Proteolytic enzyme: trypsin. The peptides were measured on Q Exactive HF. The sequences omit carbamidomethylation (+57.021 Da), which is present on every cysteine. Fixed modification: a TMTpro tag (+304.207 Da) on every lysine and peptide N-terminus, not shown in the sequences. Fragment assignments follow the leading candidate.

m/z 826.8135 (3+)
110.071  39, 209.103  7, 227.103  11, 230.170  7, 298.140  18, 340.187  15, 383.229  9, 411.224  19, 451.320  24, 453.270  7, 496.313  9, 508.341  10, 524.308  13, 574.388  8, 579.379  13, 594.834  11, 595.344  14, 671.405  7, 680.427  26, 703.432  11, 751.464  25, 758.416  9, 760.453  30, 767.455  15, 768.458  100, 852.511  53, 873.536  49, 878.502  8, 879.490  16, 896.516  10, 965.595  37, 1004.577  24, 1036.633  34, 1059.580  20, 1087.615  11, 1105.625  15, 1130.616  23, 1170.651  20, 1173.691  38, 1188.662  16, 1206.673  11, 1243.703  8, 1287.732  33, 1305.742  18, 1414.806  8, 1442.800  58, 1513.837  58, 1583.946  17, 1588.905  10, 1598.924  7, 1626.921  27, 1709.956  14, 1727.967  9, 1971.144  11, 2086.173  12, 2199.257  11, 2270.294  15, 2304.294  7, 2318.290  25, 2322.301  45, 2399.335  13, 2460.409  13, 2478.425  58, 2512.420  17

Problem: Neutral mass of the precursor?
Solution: Multiplying (m/z − 1.00728) by 3 gives a neutral mass of 2477.419 Da.

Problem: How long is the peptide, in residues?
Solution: The peptide has 18 residues.

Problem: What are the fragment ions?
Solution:
2478.425,p
1442.800,b11
1513.837,b12
852.511,y5
873.536,b6
110.071,immonium H
1173.691,y8
965.595,y6
1036.633,y7
1287.732,b10-H2O
760.453,b5
1626.921,b13
680.427,y3
751.464,y4
451.320,y1
1004.577,b7
1305.742,b10
1188.662,b9-H2O
1105.625,b8
1709.956,b14-H2O
579.379,y2
1087.615,b8-H2O
1206.673,b9
703.432,b4
1727.967,b14
574.388,b3
1414.806,a11
209.103,internal HA
1598.924,a13

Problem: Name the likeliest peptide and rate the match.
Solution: GIVEGLMTTVHAITATQK
Certainty: near certain, 99%

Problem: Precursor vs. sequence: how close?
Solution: That is an error of +0.6 ppm, since the calculated m/z is 826.8130.